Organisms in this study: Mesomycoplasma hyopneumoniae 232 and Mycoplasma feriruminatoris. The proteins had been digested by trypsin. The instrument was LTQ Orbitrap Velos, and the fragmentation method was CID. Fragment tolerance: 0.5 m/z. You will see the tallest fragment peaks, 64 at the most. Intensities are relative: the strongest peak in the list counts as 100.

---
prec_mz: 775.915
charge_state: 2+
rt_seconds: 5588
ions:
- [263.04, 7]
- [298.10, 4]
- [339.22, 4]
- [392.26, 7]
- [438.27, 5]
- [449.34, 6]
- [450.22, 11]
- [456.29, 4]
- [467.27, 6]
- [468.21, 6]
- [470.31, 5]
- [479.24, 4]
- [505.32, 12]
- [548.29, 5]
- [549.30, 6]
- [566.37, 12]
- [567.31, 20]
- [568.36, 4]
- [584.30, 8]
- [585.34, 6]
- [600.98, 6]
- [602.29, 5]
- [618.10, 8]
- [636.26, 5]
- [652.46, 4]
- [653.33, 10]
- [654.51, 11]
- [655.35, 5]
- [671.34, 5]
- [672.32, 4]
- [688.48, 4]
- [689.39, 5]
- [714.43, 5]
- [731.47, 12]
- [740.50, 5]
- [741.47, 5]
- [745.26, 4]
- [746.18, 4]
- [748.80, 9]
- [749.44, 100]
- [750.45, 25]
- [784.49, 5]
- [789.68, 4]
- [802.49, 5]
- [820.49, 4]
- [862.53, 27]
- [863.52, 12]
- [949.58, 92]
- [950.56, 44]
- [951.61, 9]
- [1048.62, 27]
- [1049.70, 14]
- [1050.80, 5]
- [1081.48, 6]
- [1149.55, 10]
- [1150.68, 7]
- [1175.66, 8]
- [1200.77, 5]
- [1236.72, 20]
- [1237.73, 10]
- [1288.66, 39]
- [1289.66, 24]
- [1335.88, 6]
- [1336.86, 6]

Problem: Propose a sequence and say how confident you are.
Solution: QSVSTVSLPFLGMGK (very high)

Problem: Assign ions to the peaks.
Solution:
- 749.44: y7
- 949.58: y9
- 950.56: y9 iso1
- 862.53: y8
- 1048.62: y10
- 750.45: y7 iso1
- 1236.72: y12
- 1049.70: y10 iso1
- 566.37: y11-H2O^2
- 505.32: y5
- 863.52: y8 iso1
- 731.47: y7-H2O
- 1237.73: y12 iso1
- 1149.55: y11
- 584.30: b6-H2O
- 1150.68: y11 iso1
- 392.26: y4
- 1335.88: y13
- 1336.86: y13 iso1
- 784.49: b8-H2O
- 802.49: b8
- 671.34: b7-H2O
- 689.39: b7
- 602.29: b6
- 298.10: b3-NH3
- 652.46: y6

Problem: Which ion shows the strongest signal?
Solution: The peak at m/z 749.44 is y7: the last 7 residues (PFLGMGK), charge 1+.

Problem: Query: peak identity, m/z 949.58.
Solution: m/z 949.58 is identified as y9, representing the last 9 residues (SLPFLGMGK), charge 1+.

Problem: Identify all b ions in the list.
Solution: b6, b7 and b8.